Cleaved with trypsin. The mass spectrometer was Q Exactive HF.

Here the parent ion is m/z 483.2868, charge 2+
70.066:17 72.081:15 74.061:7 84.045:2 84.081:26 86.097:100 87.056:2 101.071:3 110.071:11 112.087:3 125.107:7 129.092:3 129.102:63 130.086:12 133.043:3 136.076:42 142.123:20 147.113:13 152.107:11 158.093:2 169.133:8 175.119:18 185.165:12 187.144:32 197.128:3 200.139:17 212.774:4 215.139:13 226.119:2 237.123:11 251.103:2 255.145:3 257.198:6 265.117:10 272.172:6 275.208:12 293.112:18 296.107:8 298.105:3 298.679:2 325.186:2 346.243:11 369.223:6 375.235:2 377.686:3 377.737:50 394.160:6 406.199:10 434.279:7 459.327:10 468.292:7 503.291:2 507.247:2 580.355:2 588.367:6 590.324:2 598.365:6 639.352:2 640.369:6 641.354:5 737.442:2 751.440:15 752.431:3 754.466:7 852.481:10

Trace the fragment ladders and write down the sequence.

Taking the precursor at m/z 483.2868 with its charge of 2+, we get a neutral mass of 964.559 Da.

Reading the y ions from the C-terminus, with water plus a proton (19.018) as the start:
y1 147.113: +128.095 = K
y2 275.208: +128.095 = K
y3 346.243: +71.035 = A
y4 459.327: +113.084 = L/I
y5 588.367: +129.040 = E
y6 751.440: +163.073 = Y
y7 852.481: +101.041 = T
MH+ minus the last y ion: 113.09 = L/I

b series | from N-terminus | start H+ (1.007):
b2 215.139: +214.132 = maybe L/I + T; order not shown
b4 507.247: +292.108 = maybe E + Y; order not shown

The match is the peptide LTYELAKK. Its calculated mass is 964.559 Da. Telling L from I takes more than these masses.

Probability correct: 99%
Marked peaks:
  147.113 y1
  275.208 y2
  346.243 y3
  459.327 y4
  588.367 y5
  751.440 y6
  852.481 y7
  215.139 b2
  507.247 b4
  129.102 y1-H2O
  130.086 y1-NH3
  257.198 y2-H2O
  197.128 b2-H2O
  187.144 a2
  394.160 internal TYE
  406.199 internal YEL
  74.061 imm. T
  84.045 imm. E-H2O
  84.081 imm. K-NH3
  86.097 imm. L/I
  136.076 imm. Y